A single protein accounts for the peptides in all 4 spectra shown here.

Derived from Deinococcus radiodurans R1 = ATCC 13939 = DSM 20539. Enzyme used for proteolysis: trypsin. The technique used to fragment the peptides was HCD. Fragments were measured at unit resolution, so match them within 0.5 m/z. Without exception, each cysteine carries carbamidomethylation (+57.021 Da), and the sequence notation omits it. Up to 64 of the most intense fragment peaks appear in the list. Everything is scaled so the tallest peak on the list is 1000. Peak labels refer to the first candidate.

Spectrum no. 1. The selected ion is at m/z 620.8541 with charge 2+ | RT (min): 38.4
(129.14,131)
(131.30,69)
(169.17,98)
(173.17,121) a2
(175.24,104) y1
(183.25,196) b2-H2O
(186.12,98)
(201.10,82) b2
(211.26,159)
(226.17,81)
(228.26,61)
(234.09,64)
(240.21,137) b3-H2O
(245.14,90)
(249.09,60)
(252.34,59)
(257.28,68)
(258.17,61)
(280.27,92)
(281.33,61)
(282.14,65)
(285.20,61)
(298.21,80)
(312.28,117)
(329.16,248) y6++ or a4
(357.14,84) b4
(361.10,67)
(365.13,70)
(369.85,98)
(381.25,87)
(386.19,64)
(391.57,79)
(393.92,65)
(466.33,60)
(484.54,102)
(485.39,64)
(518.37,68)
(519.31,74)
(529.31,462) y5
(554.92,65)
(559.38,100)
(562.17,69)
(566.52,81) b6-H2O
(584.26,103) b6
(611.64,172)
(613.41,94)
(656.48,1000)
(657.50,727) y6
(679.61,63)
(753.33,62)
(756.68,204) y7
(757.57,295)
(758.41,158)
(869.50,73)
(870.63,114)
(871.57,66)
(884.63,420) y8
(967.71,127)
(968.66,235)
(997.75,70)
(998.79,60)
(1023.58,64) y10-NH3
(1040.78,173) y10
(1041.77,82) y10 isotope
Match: VTGVQVQPVGTR
Posterior probability: 0.99

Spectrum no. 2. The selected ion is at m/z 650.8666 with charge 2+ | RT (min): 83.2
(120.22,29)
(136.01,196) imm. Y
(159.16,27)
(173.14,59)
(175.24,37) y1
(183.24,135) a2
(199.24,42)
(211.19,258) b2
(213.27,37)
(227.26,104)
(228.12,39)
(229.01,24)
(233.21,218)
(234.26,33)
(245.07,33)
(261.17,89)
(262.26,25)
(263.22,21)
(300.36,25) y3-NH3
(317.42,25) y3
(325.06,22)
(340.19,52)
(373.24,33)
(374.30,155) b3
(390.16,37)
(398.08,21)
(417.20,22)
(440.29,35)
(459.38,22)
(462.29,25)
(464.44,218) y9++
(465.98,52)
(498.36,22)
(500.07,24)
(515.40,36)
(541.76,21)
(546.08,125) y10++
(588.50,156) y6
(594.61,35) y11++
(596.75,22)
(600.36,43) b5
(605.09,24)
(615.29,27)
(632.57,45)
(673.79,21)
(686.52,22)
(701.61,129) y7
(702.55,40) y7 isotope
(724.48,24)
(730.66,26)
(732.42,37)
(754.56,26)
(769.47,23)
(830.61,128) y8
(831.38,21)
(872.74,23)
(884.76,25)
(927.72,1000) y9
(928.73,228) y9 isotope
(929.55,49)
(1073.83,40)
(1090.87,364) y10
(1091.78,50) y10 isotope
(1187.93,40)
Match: LPYPELSALAAR
Posterior probability: 0.99

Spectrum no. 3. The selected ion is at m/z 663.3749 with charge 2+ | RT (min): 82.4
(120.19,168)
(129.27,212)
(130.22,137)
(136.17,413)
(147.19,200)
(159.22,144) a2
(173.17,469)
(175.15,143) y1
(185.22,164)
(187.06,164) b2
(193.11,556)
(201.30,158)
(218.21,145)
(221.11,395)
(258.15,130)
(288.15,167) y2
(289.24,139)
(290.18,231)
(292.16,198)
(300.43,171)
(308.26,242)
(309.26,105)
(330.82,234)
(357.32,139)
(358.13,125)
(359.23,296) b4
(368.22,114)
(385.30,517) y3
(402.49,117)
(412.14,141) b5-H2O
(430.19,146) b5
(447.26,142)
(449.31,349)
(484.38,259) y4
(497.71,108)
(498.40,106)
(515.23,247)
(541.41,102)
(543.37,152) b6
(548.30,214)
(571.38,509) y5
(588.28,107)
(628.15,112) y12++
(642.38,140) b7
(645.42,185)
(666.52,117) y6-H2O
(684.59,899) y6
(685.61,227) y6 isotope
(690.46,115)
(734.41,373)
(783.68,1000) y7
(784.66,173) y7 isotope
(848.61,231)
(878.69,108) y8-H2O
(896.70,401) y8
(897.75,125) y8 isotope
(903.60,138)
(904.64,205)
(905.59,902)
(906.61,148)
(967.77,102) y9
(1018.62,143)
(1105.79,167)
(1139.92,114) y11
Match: ADGDALVLSVPIR
Posterior probability: 0.99

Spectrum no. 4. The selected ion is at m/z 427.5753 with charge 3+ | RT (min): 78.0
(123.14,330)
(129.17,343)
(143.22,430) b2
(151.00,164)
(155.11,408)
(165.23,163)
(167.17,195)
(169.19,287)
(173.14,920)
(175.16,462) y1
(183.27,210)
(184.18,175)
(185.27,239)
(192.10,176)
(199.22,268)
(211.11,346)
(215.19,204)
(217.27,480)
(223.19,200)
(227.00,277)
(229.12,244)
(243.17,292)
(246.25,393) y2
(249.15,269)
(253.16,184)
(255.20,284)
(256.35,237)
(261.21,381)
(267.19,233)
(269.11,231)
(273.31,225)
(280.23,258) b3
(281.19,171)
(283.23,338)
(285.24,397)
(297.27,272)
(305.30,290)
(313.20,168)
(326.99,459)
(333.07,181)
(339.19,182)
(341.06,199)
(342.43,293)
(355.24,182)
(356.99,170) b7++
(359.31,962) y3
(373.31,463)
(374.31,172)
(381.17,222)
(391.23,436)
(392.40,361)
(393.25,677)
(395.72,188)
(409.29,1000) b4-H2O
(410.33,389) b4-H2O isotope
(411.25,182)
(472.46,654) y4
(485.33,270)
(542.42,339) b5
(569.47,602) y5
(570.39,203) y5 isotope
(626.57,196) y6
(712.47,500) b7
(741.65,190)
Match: AAHFDLGPLLAR
Posterior probability: 0.99

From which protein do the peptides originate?
DUF4403 family protein (DR_2599, Q9RR95).

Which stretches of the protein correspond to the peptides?
ADGDALVLSVPIR (96-108), LPYPELSALAAR (292-303), VTGVQVQPVGTR (322-333), AAHFDLGPLLAR (403-414).

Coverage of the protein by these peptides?
49 of 481 residues (10%).